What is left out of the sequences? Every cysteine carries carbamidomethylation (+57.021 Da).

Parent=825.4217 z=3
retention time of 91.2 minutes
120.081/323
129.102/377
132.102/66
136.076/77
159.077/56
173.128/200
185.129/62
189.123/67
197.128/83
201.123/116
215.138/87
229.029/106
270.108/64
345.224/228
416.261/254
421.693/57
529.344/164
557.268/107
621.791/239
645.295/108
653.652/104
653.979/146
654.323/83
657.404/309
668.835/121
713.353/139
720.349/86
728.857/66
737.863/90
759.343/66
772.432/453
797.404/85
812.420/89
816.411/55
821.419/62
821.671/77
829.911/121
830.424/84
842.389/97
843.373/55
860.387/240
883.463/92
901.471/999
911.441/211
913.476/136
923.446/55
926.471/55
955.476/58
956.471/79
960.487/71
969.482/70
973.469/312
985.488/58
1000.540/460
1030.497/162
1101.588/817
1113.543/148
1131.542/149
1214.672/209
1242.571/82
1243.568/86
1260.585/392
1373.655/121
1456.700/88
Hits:
1) KWNTDNTLGTEITVEDQLARGL	99%
Theoretical neutral mass: 2473.2449 Da
Precursor mass error: -0.7 ppm
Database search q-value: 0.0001
Organism: Homo sapiens
Assignments: 132.10 y1; 159.08 GT internal; 173.13 TV-CO internal; 185.13 LA internal; 189.12 y2; 197.13 TL-H2O internal; 201.12 TV internal; 215.14 TL internal; 345.22 y3; 416.26 y4; 421.69 b7-H2O^2; 529.34 y5; 557.27 b10-H2O^2; 621.79 b11-H2O^2; 645.30 b5; 657.40 y6; 728.86 b13-H2O^2; 737.86 b13^2; 759.34 b6; 772.43 y7; 860.39 b7; 883.46 y8-H2O; 901.47 y8; 973.47 b8; 1000.54 y9; 1030.50 b9; 1101.59 y10; 1113.54 b10-H2O; 1131.54 b10; 1214.67 y11; 1242.57 b11-H2O; 1243.57 b11-NH3; 1260.59 b11; 1373.66 b12; 1456.70 b13-H2O

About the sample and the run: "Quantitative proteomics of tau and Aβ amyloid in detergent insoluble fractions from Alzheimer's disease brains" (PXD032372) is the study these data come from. Origin (species): Homo sapiens. Experimental condition: material: frontal cortex; clinical group: Alzheimer's disease. Cleaved with Lys-N. Note that the data were acquired on Orbitrap Eclipse with HCD fragmentation.